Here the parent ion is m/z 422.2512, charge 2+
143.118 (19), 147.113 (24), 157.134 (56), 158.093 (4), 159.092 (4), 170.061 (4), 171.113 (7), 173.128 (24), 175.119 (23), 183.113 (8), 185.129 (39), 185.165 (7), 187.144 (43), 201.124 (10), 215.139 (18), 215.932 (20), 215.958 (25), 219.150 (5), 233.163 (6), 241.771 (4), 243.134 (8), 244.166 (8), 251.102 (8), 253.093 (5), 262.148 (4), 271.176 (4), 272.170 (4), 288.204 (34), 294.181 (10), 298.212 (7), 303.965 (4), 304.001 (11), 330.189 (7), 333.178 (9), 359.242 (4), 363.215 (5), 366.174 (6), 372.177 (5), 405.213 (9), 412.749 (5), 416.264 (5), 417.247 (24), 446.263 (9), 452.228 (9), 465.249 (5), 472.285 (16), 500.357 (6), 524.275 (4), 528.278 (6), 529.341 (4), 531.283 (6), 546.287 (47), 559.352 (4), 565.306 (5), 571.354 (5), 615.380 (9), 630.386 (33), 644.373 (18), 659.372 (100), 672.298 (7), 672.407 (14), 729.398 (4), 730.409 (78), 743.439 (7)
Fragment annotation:
659.372	y5
730.409	y6
157.134	a2
546.287	y4
185.129	b2
288.204	y2
417.247	y3
175.119	y1
215.139	internal IE-CO
243.134	internal IE
330.189	y5^2
298.212	b3
528.278	y4-H2O
372.177	internal IEE
271.176	y2-NH3
158.093	y1-NH3
Candidate: IAIEEIR
Probability correct: 0.65
Other contenders: LALEELR, 0.35
The I/L forms fit the peaks equally well.
Precursor neutral mass: 842.488 Da

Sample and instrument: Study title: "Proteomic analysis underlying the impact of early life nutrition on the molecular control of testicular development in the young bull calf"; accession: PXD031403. Derived from Bos taurus. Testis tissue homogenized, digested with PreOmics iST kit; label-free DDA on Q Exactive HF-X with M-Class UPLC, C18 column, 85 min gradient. Sample conditions: material: testes parenchyma. Digest: trypsin. Fragmentation used: HCD.